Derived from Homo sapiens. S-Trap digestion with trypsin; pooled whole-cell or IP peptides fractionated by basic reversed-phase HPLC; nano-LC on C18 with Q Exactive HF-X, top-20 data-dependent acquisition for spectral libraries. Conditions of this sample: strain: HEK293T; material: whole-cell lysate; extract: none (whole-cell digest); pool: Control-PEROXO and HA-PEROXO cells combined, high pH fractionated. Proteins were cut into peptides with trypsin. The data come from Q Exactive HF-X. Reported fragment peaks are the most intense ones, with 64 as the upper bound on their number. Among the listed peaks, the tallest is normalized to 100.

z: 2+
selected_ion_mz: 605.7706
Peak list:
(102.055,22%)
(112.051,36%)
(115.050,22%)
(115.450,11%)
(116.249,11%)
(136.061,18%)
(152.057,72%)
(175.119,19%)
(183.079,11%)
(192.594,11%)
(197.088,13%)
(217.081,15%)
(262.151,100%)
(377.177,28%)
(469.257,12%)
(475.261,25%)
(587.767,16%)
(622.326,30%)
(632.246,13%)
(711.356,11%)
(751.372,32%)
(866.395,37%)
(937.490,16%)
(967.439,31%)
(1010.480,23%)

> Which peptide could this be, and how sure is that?
GGETDEFSNVR
Certainty: firm, 99%

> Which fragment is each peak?
| m/z | ion |
|---|---|
| 866.395 | y(7) |
| 751.372 | y(6) |
| 967.439 | y(8) |
| 622.326 | y(5) |
| 475.261 | y(4) |
| 115.050 | b(2) |
| 102.055 | imm(E) |
| 175.119 | y(1) |

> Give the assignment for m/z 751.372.
The peak at m/z 751.372 is y(6): the last 6 residues (EFSNVR), charge 1+.

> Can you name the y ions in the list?
y1, y4, y5, y6, y7 and y8.

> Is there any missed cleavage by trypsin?
Missed cleavages: none.

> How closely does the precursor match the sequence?
+0.4 ppm, based on a calculated m/z of 605.7704.